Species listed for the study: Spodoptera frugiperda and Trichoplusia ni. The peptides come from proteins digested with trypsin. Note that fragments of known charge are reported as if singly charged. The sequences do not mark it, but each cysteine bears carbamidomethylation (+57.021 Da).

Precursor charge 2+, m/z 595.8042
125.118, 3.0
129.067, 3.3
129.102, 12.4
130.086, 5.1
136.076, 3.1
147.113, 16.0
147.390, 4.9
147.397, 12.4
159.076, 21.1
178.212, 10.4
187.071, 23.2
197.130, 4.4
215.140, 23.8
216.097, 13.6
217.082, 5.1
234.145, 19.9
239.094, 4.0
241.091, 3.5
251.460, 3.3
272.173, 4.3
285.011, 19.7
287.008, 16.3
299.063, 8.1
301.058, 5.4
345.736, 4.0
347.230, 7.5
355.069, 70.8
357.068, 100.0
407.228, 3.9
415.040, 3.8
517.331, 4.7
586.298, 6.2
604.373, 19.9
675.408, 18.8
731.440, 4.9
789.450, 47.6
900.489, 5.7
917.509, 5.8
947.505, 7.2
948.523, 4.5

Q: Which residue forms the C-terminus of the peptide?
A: K, lysine.

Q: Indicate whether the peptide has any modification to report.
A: No, none to report.

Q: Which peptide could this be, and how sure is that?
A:
1. DASQNASGLLSK [0.99]

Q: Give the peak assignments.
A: y1-H2O 129.102; y1-NH3 130.086; y1 147.113; a2 159.076; b2 187.071; internal ASG 216.097; y2 234.145; y3 347.230; y5 517.331; y6 604.373; y7 675.408; y8 789.450; y9-NH3 900.489; y9 917.509

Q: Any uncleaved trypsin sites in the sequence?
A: Zero.

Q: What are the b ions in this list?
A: b2.